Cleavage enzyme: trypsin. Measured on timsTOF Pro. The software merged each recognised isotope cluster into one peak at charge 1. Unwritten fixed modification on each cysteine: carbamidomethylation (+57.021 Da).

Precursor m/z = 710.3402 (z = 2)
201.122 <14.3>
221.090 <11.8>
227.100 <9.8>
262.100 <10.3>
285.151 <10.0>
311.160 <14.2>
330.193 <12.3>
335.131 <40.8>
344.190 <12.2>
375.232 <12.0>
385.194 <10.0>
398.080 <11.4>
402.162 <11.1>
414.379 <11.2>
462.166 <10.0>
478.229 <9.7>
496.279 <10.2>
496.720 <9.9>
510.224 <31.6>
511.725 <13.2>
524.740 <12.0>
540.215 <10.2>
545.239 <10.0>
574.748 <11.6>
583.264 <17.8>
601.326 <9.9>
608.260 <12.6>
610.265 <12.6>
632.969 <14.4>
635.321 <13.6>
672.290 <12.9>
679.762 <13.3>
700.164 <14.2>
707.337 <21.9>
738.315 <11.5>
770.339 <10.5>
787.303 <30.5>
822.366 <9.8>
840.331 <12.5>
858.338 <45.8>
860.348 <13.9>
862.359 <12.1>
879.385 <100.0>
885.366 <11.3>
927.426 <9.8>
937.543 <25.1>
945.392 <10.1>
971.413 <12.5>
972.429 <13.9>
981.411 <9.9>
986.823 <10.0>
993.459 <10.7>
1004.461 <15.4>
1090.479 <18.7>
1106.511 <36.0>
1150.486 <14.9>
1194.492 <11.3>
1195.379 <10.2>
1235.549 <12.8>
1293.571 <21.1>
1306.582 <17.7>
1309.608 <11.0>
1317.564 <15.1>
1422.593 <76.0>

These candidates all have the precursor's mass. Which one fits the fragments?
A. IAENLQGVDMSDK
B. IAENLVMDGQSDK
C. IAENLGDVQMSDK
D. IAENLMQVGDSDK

C fits best.

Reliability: near certain, 99%
Peak labels: 608.260: y5, 707.337: y6, 822.366: y7, 879.385: y8, 1106.511: y10, 1235.549: y11, 1306.582: y12, 862.359: y8-NH3, 545.239: y10-NH3(2+), 462.166: QMSD internal